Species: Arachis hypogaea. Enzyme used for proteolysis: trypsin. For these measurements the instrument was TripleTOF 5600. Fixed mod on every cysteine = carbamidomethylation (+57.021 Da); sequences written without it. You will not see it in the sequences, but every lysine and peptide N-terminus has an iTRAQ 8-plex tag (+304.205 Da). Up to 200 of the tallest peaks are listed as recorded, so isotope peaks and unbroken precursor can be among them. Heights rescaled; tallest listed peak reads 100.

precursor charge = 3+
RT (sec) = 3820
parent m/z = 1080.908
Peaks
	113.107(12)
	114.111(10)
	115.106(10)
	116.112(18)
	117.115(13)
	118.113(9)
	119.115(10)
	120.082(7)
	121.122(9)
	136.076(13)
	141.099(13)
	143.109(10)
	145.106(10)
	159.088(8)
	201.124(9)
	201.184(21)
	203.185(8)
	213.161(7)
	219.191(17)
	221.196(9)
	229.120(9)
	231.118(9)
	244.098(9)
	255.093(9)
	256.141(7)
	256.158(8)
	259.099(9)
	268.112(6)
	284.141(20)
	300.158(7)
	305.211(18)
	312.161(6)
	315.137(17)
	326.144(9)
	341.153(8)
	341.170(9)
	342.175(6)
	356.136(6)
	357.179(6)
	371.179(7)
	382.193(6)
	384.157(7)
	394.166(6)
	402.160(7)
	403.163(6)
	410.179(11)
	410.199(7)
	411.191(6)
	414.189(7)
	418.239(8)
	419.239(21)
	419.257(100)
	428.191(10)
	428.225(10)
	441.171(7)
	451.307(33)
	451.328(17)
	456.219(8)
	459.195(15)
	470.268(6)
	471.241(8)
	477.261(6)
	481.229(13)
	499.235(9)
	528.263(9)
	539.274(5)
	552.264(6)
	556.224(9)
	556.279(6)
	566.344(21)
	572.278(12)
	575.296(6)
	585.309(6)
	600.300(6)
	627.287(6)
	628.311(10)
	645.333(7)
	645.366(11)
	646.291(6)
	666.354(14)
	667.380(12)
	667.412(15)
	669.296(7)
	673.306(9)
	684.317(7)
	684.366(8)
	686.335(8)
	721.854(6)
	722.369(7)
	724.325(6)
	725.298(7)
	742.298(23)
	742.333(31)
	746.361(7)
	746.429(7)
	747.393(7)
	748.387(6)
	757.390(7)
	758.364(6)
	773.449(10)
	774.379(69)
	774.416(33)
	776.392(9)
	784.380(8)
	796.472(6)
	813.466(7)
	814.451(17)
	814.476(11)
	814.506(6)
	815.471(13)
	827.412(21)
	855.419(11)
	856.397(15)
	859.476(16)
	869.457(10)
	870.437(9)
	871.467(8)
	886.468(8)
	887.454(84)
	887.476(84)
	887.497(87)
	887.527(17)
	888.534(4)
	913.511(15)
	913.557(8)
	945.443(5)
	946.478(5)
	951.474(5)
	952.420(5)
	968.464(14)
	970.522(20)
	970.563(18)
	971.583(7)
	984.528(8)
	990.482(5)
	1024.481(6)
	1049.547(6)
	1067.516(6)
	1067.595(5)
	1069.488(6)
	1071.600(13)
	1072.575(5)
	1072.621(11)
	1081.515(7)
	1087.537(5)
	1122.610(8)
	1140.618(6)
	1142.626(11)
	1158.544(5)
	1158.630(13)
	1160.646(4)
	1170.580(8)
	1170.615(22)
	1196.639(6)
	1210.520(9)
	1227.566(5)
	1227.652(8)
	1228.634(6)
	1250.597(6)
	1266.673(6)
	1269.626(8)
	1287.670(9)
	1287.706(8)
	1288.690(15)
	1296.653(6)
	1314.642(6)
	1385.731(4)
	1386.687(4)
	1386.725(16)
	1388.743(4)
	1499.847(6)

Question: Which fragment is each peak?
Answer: 566.34 -> y2 +DK, 667.38 -> y3 +T, 814.45 -> y4 +F, 913.51 -> y5 +V, 970.56 -> y6 +G, 1071.60 -> y7 +T, 1158.63 -> y8 +S, 1287.67 -> y9 +E, 1386.73 -> y10 +V, 1499.85 -> y11 +I, 419.26 -> b1 +N, 774.38 -> b4 +PEE, 887.48 -> b5 +I, 984.53 -> b6 +P, 1170.62 -> b7 +W, 1227.65 -> b8 +G, 1314.64 -> b9 +S, 477.26 -> y6-NH3^2+, 1140.62 -> y8-H2O, 628.31 -> b3-NH3, 869.46 -> b5-H2O, 870.44 -> b5-NH3, 1296.65 -> b9-H2O, 859.48 -> a5, 357.18 -> internal-GADI, 428.19 -> internal-PWGS, 305.21 -> tag ion, 113.11 -> reporter, 114.11 -> reporter, 115.11 -> reporter, 116.11 -> reporter, 117.12 -> reporter, 118.11 -> reporter, 119.12 -> reporter, 121.12 -> reporter

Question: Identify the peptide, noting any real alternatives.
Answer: NPEEIPWGSAGADIIVESTGVFTDK [99%]

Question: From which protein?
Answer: Glyceraldehyde-3-phosphate dehydrogenase (Ahy_B08g088981, A0A444XWG6), residues 83 to 107 (not unique: other genes encoding it, 1).